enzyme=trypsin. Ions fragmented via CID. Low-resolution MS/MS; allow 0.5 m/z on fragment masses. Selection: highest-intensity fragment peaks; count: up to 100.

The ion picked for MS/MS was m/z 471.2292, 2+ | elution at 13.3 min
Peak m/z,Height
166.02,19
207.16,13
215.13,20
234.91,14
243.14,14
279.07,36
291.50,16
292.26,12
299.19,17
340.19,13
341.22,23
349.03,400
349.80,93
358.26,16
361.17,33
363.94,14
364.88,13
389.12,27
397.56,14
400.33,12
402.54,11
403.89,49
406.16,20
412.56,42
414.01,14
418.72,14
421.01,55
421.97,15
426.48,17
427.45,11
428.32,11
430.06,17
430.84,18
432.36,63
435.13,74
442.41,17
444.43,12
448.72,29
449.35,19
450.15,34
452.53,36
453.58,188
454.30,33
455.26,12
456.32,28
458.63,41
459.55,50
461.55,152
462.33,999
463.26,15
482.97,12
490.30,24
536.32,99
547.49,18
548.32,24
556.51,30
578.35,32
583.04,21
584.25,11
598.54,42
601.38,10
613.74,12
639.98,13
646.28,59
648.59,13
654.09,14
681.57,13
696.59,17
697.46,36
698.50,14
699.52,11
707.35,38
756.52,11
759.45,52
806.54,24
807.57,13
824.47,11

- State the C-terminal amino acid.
  Methionine (M)

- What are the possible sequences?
  QGGYTRIM(ox)
Certainty: 0.99
Could also be: -

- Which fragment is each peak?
  215.13 a3; 279.07 y2; 389.12 b4-NH3; 406.16 b4; 435.13 y3; 462.33 parent-H2O++; 536.32 y4; 646.28 b6-NH3; 759.45 b7-NH3

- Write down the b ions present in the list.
  b4.

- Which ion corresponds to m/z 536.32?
  The peak at m/z 536.32 comes from y4, that is, the last 4 residues (TRIM), charge 1+.